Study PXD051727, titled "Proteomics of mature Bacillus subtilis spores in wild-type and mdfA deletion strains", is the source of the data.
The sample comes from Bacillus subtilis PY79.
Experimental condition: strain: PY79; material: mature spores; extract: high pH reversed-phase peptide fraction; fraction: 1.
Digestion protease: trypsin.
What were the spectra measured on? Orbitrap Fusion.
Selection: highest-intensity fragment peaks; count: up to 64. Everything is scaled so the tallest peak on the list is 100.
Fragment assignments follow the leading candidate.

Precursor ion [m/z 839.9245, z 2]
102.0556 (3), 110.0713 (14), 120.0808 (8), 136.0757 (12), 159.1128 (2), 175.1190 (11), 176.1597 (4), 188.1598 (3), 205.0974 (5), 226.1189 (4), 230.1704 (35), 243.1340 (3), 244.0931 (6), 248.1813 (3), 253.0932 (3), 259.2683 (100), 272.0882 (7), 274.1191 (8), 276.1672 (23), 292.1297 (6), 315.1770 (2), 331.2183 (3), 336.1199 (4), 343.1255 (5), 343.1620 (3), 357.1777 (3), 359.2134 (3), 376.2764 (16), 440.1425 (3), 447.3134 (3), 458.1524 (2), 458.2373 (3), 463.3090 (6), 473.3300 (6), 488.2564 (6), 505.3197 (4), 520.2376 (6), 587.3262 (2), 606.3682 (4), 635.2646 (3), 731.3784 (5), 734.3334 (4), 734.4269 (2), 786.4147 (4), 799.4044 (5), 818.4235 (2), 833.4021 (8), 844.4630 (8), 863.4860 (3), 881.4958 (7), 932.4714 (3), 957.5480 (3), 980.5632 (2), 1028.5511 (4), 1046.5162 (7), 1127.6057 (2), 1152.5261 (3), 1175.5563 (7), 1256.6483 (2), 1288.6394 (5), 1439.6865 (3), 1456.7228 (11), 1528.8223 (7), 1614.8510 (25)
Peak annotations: 102.0556 -> immonium E; 120.0808 -> immonium F; 175.1190 -> y1; 205.0974 -> b2; 274.1191 -> b3-H2O; 276.1672 -> y2; 292.1297 -> b3; 343.1620 -> int. ENV; 357.1777 -> int. LEN; 520.2376 -> y4; 635.2646 -> y5; 734.3334 -> y6; 833.4021 -> y7; 932.4714 -> y8; 1046.5162 -> y9; 1175.5563 -> y10; 1288.6394 -> b12; 1456.7228 -> y13-H2O
Match: FGSVLENVVVDEDTR
Reliability: very likely
Modifications: none
Error: +8.0 ppm
Intensity explained: 25%
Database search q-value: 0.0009
Neutral mass: 1677.834 Da